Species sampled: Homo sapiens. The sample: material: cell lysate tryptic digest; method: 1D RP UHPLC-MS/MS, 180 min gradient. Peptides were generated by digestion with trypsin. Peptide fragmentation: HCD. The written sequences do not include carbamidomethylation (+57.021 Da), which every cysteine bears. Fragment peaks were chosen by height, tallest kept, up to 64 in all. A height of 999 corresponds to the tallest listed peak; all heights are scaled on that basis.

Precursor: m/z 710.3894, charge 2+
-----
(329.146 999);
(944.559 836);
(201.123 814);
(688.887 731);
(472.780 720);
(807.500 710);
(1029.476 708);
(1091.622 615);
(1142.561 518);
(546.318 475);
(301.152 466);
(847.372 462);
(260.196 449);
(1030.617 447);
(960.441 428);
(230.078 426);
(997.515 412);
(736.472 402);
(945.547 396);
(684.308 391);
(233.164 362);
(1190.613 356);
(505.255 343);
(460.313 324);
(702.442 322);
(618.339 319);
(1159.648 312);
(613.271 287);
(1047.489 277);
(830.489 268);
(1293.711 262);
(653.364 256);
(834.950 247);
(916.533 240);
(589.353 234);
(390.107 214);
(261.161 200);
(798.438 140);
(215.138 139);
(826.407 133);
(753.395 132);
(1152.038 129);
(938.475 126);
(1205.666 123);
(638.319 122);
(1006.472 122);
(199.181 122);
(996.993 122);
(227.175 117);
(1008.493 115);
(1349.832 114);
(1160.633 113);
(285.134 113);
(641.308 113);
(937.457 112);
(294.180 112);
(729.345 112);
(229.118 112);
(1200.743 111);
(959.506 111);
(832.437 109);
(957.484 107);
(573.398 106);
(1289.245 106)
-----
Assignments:
| m/z | ion |
|---|---|
| 199.181 | int(LL-CO) |
| 201.123 | int(LS) |
| 227.175 | int(LL) |
| 230.078 | b2 |
| 260.196 | y2 |
| 285.134 | int(FH) |
| 301.152 | a3 |
| 329.146 | b3 |
| 460.313 | y4 |
| 472.780 | y8++ |
| 546.318 | y9++ |
| 573.398 | y5 |
| 613.271 | b5 |
| 653.364 | y11++ |
| 684.308 | b6 |
| 736.472 | y6 |
| 807.500 | y7 |
| 847.372 | b7 |
| 944.559 | y8 |
| 960.441 | b8 |
| 1029.476 | b9-H2O |
| 1047.489 | b9 |
| 1091.622 | y9 |
| 1142.561 | b10-H2O |
Assignment: (carb)-ADVFHAYLSLLK
Conf.: very strong
Calculated mass: 1418.7558 Da
Precursor mass error: +5.9 ppm
Share of listed intensity explained: 57%
Bond coverage: 10 of 11
Precursor neutral mass: 1418.764 Da
Residues whose order the peaks leave open: L11-K12